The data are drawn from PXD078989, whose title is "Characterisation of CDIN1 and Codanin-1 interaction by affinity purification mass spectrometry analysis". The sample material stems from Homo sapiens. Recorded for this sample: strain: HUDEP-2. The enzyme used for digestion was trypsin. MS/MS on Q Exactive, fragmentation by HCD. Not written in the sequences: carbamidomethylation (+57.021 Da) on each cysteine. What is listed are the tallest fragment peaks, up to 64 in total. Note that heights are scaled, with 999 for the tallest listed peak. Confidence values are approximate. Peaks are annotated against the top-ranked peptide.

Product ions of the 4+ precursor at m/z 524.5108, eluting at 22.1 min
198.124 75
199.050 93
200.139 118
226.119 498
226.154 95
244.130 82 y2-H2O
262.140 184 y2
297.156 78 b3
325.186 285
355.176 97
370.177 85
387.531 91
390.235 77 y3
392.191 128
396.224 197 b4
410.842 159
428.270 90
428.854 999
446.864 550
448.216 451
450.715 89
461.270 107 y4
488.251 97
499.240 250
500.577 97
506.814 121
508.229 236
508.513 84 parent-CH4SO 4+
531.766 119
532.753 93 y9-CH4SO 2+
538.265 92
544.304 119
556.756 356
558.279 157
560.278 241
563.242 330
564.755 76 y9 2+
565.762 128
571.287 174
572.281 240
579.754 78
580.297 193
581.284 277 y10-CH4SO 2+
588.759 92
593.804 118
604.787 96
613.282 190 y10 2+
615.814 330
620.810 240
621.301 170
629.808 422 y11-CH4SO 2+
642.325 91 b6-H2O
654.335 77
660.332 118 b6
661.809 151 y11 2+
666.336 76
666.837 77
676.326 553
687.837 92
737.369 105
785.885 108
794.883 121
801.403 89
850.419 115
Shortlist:
  APQVYTIPPPKEQM[Oxidation]AKDK with a calcium ion in place of two protons (+37.947 Da); the site is not settled (very weak)